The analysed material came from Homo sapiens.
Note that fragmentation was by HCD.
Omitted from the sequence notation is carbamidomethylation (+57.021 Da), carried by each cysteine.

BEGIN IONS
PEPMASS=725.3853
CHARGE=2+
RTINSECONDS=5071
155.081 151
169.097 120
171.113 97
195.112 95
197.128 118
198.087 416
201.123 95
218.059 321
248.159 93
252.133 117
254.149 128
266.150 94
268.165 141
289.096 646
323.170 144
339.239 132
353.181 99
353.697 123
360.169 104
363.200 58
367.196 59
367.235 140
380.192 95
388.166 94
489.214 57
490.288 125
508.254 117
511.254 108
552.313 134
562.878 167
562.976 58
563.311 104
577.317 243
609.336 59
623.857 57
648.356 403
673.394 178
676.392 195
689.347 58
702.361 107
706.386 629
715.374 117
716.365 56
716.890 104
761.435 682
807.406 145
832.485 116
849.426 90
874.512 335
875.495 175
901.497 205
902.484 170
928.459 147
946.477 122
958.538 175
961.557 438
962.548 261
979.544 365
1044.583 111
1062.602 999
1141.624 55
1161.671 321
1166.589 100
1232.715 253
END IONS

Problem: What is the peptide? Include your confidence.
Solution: GCAVTSLLASELTK
Conf.: 99%
Not ruled out: none found

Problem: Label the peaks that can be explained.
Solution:
248.159	y2 +TK
490.288	y4 +EL
577.317	y5 +S
648.356	y6 +A
761.435	y7 +L
874.512	y8 +L
961.557	y9 +S
1062.602	y10 +T
1161.671	y11 +V
1232.715	y12 +A
218.059	b2 +GC
289.096	b3 +A
388.166	b4 +V
489.214	b5 +T
1044.583	y10-H2O
360.169	a4
171.113	AV internal
201.123	VT internal

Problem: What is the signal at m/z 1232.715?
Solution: m/z 1232.715 is due to y12, that is, the last 12 residues (AVTSLLASELTK), charge 1+.

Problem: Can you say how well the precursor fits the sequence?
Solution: Error in ppm: +1.1 (calculated m/z 725.3845).